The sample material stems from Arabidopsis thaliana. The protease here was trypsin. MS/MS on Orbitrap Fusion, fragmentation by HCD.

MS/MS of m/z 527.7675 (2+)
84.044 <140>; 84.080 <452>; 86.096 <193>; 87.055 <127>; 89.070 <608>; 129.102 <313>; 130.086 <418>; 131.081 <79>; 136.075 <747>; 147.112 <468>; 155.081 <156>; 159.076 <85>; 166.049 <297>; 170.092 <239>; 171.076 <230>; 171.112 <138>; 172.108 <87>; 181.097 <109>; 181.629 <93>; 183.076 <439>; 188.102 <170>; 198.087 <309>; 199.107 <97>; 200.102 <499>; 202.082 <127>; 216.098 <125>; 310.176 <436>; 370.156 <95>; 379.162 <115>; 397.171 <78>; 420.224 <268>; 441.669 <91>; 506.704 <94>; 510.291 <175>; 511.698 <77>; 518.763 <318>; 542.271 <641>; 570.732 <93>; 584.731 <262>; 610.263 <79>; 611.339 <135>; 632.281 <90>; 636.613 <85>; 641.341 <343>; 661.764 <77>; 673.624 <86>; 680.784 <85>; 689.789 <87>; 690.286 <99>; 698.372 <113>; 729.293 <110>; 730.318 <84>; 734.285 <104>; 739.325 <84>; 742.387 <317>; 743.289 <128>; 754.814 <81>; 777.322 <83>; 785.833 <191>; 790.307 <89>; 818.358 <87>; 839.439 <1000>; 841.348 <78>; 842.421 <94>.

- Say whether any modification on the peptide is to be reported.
  No, nothing to report.

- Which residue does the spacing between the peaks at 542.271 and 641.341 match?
  The match is valine (V): gap 99.070, residue mass 99.068.

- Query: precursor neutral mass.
  Computed: 1053.520 Da. Method: (m/z − 1.00728) × 2.

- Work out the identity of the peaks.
  542.271 [y4] | 641.341 [y5 +V] | 742.387 [y6 +T] | 839.439 [y7 +P] | 420.224 [y7++] | 216.098 [b2 +QS] | 198.087 [b2-H2O] | 397.171 [b4-NH3] | 188.102 [a2] | 518.763 [parent-H2O++] | 84.044 [imm Q-NH3] | 136.075 [imm Y]

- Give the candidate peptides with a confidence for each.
  QSPTVGYFR (high)

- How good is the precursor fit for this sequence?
  The m/z calculates to 527.7694, so the error is -3.7 ppm.

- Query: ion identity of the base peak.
  You are looking at y7 at m/z 839.439, which corresponds to the last 7 residues (PTVGYFR), charge 1+.